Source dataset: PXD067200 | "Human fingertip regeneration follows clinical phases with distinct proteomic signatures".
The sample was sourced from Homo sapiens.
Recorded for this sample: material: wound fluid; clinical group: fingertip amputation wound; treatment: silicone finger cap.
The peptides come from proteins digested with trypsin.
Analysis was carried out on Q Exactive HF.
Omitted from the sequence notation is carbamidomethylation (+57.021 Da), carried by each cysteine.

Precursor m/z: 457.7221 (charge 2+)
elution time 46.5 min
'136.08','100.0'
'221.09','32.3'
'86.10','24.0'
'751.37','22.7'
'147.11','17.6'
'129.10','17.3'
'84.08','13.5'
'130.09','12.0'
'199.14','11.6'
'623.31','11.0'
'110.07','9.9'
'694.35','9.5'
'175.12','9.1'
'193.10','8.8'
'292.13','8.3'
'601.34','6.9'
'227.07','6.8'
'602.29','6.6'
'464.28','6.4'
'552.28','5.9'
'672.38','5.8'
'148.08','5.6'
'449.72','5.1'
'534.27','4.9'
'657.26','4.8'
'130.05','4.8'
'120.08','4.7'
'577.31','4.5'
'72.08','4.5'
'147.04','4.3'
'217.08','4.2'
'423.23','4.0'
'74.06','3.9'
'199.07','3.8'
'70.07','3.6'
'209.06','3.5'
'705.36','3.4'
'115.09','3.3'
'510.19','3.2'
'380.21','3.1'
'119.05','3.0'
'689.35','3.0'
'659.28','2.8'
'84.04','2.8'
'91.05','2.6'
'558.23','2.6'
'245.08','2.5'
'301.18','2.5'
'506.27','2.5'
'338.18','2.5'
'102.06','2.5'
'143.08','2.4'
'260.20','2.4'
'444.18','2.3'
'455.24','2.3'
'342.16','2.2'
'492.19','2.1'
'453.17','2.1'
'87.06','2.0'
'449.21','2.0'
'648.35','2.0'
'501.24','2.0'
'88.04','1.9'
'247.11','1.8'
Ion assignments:
m/z 175.12: y1+
m/z 423.23: y3+
m/z 552.28: y4+
m/z 623.31: y5+
m/z 694.35: y6+
m/z 751.37: y7+
m/z 221.09: b2+
m/z 292.13: b3+
m/z 534.27: y4-H2O+
m/z 193.10: a2+
m/z 449.21: p-NH3++
m/z 115.09: internal AA-CO
m/z 143.08: internal AA
m/z 74.06: Imm-T
m/z 120.08: Imm-F
m/z 136.08: Imm-Y
Suggested sequence: YGAAT[+27.9949]FTR (0.80) / YGAATFT[+27.9949]R (0.10)
The site of the modification is ambiguous.